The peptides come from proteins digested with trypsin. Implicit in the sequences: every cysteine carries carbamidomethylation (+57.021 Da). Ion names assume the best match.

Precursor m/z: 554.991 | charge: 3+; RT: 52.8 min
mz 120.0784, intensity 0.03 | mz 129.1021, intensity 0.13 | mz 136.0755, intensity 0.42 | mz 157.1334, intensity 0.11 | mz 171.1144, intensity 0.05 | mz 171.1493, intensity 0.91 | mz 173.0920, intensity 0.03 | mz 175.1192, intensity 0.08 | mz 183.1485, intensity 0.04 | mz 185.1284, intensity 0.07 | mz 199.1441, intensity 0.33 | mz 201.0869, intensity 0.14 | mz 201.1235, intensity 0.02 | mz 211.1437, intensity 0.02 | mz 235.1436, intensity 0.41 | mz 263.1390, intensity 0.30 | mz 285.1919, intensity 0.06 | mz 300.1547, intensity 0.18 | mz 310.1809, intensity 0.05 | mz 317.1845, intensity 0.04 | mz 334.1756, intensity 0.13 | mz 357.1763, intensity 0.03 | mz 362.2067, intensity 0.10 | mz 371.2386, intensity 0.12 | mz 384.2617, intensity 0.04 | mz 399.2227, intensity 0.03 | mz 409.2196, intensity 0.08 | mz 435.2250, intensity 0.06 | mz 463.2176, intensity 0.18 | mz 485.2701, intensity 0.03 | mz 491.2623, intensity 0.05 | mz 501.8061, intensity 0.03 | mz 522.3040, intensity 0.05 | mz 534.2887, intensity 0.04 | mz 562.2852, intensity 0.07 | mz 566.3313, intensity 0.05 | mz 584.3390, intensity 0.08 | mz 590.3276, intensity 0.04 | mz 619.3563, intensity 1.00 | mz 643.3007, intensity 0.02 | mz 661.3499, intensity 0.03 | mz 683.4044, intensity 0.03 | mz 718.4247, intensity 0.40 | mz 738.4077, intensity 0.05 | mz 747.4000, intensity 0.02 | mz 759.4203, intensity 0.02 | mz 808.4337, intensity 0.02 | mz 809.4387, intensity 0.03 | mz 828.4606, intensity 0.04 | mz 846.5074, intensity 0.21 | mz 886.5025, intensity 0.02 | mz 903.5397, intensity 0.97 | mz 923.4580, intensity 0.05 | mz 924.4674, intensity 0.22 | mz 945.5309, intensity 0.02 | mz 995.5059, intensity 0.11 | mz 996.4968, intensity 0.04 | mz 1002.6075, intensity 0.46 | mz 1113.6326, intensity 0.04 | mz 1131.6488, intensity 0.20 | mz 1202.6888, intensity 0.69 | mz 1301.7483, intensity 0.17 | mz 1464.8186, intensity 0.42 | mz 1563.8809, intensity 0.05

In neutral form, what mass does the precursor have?
The m/z less the proton mass (1.00728), all multiplied by 3, is 1661.951 Da.

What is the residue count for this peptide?
Length: 15 residues.

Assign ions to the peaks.
- 175.1192: y1
- 409.2196: y3
- 522.3040: y4
- 619.3563: y5
- 310.1809: y5²⁺
- 718.4247: y6
- 846.5074: y7
- 903.5397: y8
- 1002.6075: y9
- 501.8061: y9²⁺
- 1131.6488: y10
- 566.3313: y10²⁺
- 1202.6888: y11
- 1301.7483: y12
- 1464.8186: y13
- 1563.8809: y14
- 199.1441: b2
- 362.2067: b3
- 661.3499: b6
- 945.5309: b9
- 886.5025: y8-NH3
- 1113.6326: y10-H2O
- 171.1493: a2
- 171.1144: int VA
- 173.0920: int AE-CO
- 183.1485: int PI-CO
- 201.0869: int AE
- 211.1437: int PI
- 235.1436: int VY-CO
- 263.1390: int VY
- 285.1919: int VGK
- 334.1756: int YVA
- 357.1763: int AEVG
- 384.2617: int VGKV
- 399.2227: int VAEV
- 463.2176: int YVAE
- 136.0755: Imm-Y

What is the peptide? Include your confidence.
1. VVYVAEVGKVPIAYR - 99%
Probably mixed in: IADAFVCALK, 2+, precursor 554.30. Ions: b2 185.1284, b3 300.1547, y4 491.2623, y5 590.3276, y7 808.4337, y8 923.4580